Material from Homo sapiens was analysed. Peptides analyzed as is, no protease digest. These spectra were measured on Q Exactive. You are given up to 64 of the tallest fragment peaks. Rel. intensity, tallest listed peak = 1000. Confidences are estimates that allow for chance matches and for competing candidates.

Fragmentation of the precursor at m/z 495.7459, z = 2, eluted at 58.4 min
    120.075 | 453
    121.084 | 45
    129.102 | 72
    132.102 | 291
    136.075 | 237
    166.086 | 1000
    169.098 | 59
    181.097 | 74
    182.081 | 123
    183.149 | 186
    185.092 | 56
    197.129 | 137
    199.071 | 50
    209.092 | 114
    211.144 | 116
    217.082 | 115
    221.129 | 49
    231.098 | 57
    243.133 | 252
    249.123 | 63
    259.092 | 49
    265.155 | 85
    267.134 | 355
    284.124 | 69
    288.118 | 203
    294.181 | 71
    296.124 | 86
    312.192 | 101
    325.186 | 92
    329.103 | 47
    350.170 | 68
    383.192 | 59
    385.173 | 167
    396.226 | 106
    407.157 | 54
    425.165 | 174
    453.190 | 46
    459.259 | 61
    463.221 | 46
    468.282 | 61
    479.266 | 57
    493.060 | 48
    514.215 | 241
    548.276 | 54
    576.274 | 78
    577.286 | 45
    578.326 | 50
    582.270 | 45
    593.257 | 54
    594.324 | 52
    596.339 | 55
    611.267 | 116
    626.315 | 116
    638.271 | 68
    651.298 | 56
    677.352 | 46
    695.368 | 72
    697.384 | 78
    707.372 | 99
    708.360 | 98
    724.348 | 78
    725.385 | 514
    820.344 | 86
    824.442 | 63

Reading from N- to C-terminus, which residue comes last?
F, phenylalanine.

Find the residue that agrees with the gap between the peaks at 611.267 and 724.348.
Subtraction gives 113.081, which matches the residue mass of leucine or isoleucine (L/I) (113.084).

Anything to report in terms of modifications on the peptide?
The answer is no.

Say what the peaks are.
| m/z | ion |
|---|---|
| 166.086 | y1 |
| 267.134 | y2 |
| 677.352 | y6 |
| 514.215 | b5 |
| 611.267 | b6 |
| 724.348 | b7 |
| 249.123 | y2-H2O |
| 459.259 | y4-H2O |
| 209.092 | b2-H2O |
| 296.124 | b3-H2O |
| 425.165 | b4-H2O |
| 593.257 | b6-H2O |
| 288.118 | SEA internal |
| 294.181 | PIT-H2O internal |
| 312.192 | PIT internal |
| 385.173 | PSEA internal |

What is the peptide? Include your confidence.
EPSEAPITF
Chance of being right: 99%

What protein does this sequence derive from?
Protein ecdysoneless homolog (ECD, O95905), residues 475 to 483.

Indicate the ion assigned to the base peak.
m/z 166.086: y1, the last residue (F), charge 1+.

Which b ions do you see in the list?
b5, b6 and b7.

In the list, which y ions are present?
y1, y2 and y6.